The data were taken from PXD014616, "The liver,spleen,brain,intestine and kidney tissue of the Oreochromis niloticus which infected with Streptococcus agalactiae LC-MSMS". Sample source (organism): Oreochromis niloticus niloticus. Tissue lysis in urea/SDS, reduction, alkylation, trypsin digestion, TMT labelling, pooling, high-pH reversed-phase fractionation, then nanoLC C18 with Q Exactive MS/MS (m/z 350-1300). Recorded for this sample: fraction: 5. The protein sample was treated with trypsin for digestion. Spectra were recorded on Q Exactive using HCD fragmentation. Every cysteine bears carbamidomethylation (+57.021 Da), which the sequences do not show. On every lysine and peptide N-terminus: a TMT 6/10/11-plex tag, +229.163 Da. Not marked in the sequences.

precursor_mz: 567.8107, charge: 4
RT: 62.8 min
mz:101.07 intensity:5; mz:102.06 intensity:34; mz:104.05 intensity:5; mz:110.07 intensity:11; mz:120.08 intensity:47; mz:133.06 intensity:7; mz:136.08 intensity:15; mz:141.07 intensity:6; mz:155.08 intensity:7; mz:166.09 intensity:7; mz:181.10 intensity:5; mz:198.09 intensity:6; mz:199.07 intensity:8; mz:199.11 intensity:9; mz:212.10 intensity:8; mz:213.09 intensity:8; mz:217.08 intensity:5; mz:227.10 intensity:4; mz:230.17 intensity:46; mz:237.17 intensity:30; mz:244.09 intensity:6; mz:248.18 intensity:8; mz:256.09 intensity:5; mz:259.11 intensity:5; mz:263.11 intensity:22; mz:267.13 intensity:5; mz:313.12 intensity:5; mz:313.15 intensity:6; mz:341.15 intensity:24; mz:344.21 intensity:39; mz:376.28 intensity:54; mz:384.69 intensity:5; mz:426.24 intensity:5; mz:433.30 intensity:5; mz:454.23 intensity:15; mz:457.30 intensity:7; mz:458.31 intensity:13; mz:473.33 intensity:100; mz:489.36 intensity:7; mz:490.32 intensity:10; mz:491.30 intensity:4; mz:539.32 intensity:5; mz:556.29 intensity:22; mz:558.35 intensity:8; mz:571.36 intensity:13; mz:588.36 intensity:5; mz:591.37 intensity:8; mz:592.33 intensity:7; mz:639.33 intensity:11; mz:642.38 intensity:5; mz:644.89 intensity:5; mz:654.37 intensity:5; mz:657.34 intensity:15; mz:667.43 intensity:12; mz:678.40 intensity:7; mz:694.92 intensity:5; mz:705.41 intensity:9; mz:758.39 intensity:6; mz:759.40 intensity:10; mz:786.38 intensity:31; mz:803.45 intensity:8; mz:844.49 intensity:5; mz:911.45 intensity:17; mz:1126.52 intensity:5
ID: NPDTEPGGELLLGGTDPK 0.99
Mods: only the fixed ones | Explained intensity: 54% | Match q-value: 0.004 | Neutral mass: 2267.214 Da | Stretches of unproven order: P2-D3, P6-E9, G13-T15
Interpreted peaks:
376.28 → y1
473.33 → y2
237.17 → y2 2+
588.36 → y3
803.45 → y6
344.21 → b1
556.29 → b3
657.34 → b4
786.38 → b5
1126.52 → b9
639.33 → b4-H2O
758.39 → a5
212.10 → internal-PGG
244.09 → internal-GGE
341.15 → internal-EPGG
454.23 → internal-PGGEL
102.06 → imm E
230.17 → intact tag